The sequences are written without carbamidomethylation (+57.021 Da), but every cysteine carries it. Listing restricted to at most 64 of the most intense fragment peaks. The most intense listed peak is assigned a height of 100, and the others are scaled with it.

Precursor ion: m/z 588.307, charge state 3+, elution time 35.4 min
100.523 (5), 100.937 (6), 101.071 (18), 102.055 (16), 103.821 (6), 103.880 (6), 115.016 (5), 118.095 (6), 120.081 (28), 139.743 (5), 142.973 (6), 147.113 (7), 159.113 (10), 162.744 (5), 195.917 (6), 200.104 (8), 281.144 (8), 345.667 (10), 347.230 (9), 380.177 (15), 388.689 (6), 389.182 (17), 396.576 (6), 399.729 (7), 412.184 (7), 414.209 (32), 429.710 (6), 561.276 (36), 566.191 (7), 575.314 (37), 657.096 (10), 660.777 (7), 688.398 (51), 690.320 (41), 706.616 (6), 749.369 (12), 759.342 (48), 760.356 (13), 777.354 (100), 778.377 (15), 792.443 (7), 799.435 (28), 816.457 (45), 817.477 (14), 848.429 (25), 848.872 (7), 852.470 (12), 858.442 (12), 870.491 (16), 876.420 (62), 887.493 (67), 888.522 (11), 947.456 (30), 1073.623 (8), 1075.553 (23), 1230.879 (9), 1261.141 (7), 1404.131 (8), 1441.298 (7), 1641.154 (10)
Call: REQFESVAQLNNSLK
Probability correct: 0.99
Chemical formula: C75H123N23O26
Calculated monoisotopic mass: 1761.9010 Da
Cleavages seen: 10 of 14
From protein: Nesprin-2 (SYNE2, Q8WXH0)
Observed mass: 1761.899 Da
Residues the ladder does not order: R1-Q3, S13-L14
Annotated peaks: {"101.07": "immonium Q", "102.06": "immonium E", "120.08": "immonium F", "147.11": "y1", "200.10": "int. AQ", "281.14": "b4^2", "345.67": "b5^2", "347.23": "y3", "380.18": "b6-18^2", "389.18": "b6^2", "399.73": "y7-18^2", "414.21": "b3", "429.71": "b7-18^2", "561.28": "b4", "575.31": "y5", "688.40": "y6", "690.32": "b5", "759.34": "b6-18", "777.35": "b6", "799.44": "y7-17", "816.46": "y7", "848.43": "a7", "876.42": "b7", "887.49": "y8", "947.46": "b8"}

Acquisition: Taxon: Homo sapiens. The enzyme used for digestion was trypsin. MS2 fragmentation method: HCD.